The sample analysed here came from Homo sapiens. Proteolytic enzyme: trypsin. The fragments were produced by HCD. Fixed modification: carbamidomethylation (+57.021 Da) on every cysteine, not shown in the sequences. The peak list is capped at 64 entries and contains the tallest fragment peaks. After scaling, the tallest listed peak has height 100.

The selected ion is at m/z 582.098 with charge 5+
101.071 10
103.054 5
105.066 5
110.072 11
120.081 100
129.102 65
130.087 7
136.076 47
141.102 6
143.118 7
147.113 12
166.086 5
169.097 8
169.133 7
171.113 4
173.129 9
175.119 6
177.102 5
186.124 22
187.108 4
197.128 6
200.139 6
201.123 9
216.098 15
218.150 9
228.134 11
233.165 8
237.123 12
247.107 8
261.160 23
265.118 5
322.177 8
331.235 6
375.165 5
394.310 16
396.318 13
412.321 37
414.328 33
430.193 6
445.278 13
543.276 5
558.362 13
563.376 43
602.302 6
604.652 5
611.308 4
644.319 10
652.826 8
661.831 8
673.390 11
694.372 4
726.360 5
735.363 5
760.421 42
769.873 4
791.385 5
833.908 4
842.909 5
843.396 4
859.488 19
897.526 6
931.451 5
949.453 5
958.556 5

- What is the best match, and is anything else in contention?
  * GKPVYHFFGTSTFSQYTVVSDINLAK: secure, 99%

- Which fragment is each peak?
  147.11 y1 | 218.15 y2 | 331.24 y3 | 445.28 y4 | 558.36 y5 | 673.39 y6 | 760.42 y7 | 859.49 y8 | 958.56 y9 | 186.12 b2 | 611.31 b11++ | 661.83 b12++ | 735.36 b13++ | 842.91 b15++ | 129.10 y1-H2O | 130.09 y1-NH3 | 200.14 y2-H2O | 201.12 y2-NH3 | 169.10 b2-NH3 | 602.30 b11-H2O++ | 652.83 b12-H2O++ | 726.36 b13-H2O++ | 769.87 b14-H2O++ | 833.91 b15-H2O++ | 169.13 PV-CO internal | 187.11 VS internal | 197.13 PV internal | 216.10 SQ internal | 228.13 IN internal | 237.12 YT-CO internal | 247.11 YT-H2O internal | 265.12 YT internal | 430.19 SDIN internal | 644.32 PVYHF internal | 791.39 PVYHFF internal | 101.07 Imm-Q | 110.07 Imm-H | 120.08 Imm-F | 136.08 Imm-Y

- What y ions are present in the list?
  y1, y2, y3, y4, y5, y6, y7, y8 and y9.